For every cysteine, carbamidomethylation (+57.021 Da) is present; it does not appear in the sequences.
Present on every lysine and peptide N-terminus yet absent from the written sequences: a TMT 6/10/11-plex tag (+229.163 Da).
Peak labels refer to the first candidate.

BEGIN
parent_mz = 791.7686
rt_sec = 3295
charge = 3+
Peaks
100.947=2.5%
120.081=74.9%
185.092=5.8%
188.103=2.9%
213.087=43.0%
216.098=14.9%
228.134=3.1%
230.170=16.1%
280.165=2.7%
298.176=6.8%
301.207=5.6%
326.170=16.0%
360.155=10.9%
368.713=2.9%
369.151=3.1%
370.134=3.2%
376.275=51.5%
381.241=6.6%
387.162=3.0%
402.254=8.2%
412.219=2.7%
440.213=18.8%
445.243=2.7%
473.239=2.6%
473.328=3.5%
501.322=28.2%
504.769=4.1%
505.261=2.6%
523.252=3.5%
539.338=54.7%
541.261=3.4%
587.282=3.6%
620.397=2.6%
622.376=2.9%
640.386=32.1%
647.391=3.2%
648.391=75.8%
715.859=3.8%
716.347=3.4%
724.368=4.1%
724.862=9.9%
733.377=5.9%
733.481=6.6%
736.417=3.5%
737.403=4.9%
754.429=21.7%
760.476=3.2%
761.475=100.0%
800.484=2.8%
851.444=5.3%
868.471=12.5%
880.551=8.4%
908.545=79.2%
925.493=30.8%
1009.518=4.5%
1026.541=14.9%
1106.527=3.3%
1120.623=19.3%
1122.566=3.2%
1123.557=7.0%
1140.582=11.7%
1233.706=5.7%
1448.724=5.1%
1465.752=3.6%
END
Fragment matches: immonium F at 120.081 | int PD-CO at 185.092 | int NT-CO at 188.103 | int PD at 213.087 | int NT at 216.098 | int LN at 228.134 | whole tag at 230.170 | b1 at 301.207 | int PDL at 326.170 | int FPD at 360.155 | y4-H2O^2 at 368.713 | y1 at 376.275 | int NTGN at 387.162 | b2 at 402.254 | int PDLN at 440.213 | int IFPD at 473.239 | a3 at 473.328 | b3 at 501.322 | y7-H2O^2 at 504.769 | y7-NH3^2 at 505.261 | y2 at 539.338 | int PDLNT at 541.261 | a4 at 620.397 | y3-H2O at 622.376 | y3 at 640.386 | b4 at 648.391 | y11-H2O^2 at 724.368 | y11-NH3^2 at 724.862 | y11^2 at 733.377 | a5 at 733.481 | y4-H2O at 736.417 | y4-NH3 at 737.403 | y4 at 754.429 | b5 at 761.475 | y5-NH3 at 851.444 | y5 at 868.471 | a6 at 880.551 | b6 at 908.545 | y6 at 925.493 | y7-NH3 at 1009.518 | y7 at 1026.541 | b8 at 1120.623 | y8-H2O at 1122.566 | y8-NH3 at 1123.557 | y8 at 1140.582 | b9 at 1233.706 | y11-NH3 at 1448.724 | y11 at 1465.752
Peptide call: ATVFIFPDLNTGNNTYK 99%
PTMs: only the fixed ones
Chemical formula: C104[13C]8H171N23[15N]2O31
Theoretical neutral mass: 2372.2782 Da
Error: +2.4 ppm
Share of listed intensity explained: 94%
Cleavages seen: 15 of 16
Measured neutral mass: 2372.284 Da

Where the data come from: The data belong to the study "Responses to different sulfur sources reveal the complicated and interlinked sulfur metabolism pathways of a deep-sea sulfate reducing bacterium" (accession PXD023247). The sample is from Oceanidesulfovibrio marinus. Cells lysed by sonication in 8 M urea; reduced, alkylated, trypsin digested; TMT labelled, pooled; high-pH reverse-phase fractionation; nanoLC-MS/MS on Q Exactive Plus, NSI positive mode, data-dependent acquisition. Sample conditions: run type: fraction series; strain: CS1; material: cells. The protein sample was treated with trypsin for digestion. Spectra were recorded on Q Exactive Plus using HCD fragmentation.